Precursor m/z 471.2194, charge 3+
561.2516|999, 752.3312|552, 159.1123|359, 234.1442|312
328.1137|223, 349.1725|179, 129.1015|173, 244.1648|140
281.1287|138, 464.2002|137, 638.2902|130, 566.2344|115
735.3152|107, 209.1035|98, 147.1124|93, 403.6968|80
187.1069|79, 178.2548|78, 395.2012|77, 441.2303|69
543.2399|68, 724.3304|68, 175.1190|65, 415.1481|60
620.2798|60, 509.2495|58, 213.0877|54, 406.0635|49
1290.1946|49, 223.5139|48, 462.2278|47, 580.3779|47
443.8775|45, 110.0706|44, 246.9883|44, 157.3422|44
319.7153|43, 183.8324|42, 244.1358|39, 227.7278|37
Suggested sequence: SVAHNENVPDDSK (confidence 99%)
Calculated monoisotopic mass: 1410.6375 Da
Precursor mass error: -0.8 ppm
Explained intensity: 78%
Neutral mass: 1410.636 Da
Order taken from the database: S1-V2, A3-H4
Peak labels: 147.1124 = y1+, 234.1442 = y2+, 349.1725 = y3+, 464.2002 = y4+, 561.2516 = y5+, 281.1287 = y5++, 187.1069 = b2+, 395.2012 = b4+, 509.2495 = b5+, 638.2902 = b6+, 752.3312 = b7+, 129.1015 = y1-H2O+, 543.2399 = y5-H2O+, 620.2798 = b6-H2O+, 735.3152 = b7-NH3+, 159.1123 = a2+, 209.1035 = int(AH), 213.0877 = int(PD), 328.1137 = int(PDD), 415.1481 = int(PDDS), 110.0706 = imm. H

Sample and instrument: The sample: organism: Saccharomyces cerevisiae. Protein cleavage by trypsin. Method used for fragmentation: HCD.